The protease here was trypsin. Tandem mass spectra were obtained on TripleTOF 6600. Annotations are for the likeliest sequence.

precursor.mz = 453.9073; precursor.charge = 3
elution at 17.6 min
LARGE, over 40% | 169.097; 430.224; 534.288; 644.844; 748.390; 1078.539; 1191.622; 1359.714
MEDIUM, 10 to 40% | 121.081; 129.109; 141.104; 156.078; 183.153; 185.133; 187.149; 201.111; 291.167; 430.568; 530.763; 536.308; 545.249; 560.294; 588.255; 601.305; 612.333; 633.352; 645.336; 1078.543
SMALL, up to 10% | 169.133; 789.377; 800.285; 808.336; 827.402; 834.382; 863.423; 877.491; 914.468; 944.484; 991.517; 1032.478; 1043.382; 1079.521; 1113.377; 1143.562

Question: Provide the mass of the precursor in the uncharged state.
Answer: Result 1358.700 Da; calc: (m/z − 1.00728) × 3.

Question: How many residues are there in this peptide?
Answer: It has 14 residues.

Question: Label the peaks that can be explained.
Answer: y5-NH3 (430.224); y12 (1191.622); prec (1359.714); y6 (534.288); y13++ (644.844); y8 (748.390); y11 (1078.539); b2 (169.097); y7 (633.352); a2 (141.104); y3 (291.167); y11-H2O++ (530.763); b6 (612.333); y10 (991.517)

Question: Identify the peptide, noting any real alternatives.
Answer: APISDKDVSGVGSK (99%)

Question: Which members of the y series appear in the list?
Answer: y3, y6, y7, y8, y10, y11, y12 and y13.

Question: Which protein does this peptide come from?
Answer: Death-inducer obliterator 1-like (LOC101507926, A0A1S2YAM3), residues 611 to 624.

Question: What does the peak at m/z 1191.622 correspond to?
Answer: The m/z 1191.622 peak is y12, meaning the last 12 residues (ISDKDVSGVGSK), charge 1+.

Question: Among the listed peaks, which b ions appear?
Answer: b2 and b6.